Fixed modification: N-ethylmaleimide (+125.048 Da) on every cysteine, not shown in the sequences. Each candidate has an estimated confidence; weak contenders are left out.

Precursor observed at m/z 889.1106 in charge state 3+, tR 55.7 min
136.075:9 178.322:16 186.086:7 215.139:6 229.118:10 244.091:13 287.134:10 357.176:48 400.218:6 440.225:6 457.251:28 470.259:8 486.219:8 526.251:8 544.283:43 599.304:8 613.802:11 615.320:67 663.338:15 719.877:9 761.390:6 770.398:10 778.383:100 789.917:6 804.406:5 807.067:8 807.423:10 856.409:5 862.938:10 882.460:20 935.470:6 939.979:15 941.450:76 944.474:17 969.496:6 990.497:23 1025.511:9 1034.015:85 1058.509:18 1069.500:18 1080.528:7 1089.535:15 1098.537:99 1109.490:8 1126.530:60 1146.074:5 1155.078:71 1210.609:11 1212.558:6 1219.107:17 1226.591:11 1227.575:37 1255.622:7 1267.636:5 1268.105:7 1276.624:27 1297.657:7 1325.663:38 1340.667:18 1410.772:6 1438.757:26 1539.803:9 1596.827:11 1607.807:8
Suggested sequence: IDQLESTDRPAVLTGQYYASPNAR (confident, 99%)
Formula: C115H181N33O40; Monoisotopic mass: 2664.3144 Da; Precursor mass error: -1.6 ppm; Share of listed intensity explained: 93%; Cleavages seen: 19 of 23; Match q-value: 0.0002; Precursor neutral mass: 2664.310 Da; Residues whose order the peaks leave open: P10-A11, P21-R24
Assignments: Y immonium 136.08, int GQ 186.09, int LT 215.14, b_2 229.12, int DQ 244.09, int TGQ 287.13, b_3 357.18, int LTGQ 400.22, y_4-NH3 440.23, y_4 457.25, b_4 470.26, int DQLE 486.22, y_9-H2O 2+ 526.25, y_5 544.28, b_5 599.30, b_11 2+ 613.80, y_6 615.32, b_12 2+ 663.34, b_13 2+ 719.88, b_14-H2O 2+ 761.39, b_14 2+ 770.40, y_7 778.38, b_15-H2O 2+ 789.92, y_15 2+ 804.41, b_16 2+ 862.94, y_16 2+ 882.46, b_17-H2O 2+ 935.47, y_17 2+ 939.98, y_8 941.45, b_17 2+ 944.47, y_18 2+ 990.50, y_19-NH3 2+ 1025.51, y_19 2+ 1034.02, b_9 1058.51, y_9 1069.50, y_20-H2O 2+ 1089.54, y_20 2+ 1098.54, y_10-NH3 1109.49, y_10 1126.53, y_21-H2O 2+ 1146.07, y_21 2+ 1155.08, y_22 2+ 1219.11, b_11 1226.59, y_11 1227.58, y_23-NH3 2+ 1268.11, y_23 2+ 1276.62, b_12 1325.66, y_12 1340.67, b_13 1438.76, b_14 1539.80, b_15 1596.83, y_15 1607.81

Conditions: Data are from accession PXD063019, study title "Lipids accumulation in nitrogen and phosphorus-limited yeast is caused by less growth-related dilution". The study covers Yarrowia lipolytica and Rhodotorula toruloides. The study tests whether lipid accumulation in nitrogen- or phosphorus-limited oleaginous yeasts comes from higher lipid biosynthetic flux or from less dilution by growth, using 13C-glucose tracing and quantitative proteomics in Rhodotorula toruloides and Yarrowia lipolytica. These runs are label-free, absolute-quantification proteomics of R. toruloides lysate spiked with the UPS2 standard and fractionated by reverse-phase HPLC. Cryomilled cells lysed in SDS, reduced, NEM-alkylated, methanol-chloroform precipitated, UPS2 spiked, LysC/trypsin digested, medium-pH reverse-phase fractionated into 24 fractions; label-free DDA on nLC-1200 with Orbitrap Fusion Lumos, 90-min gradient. Proteolysis: trypsin. Peptides were fragmented with HCD.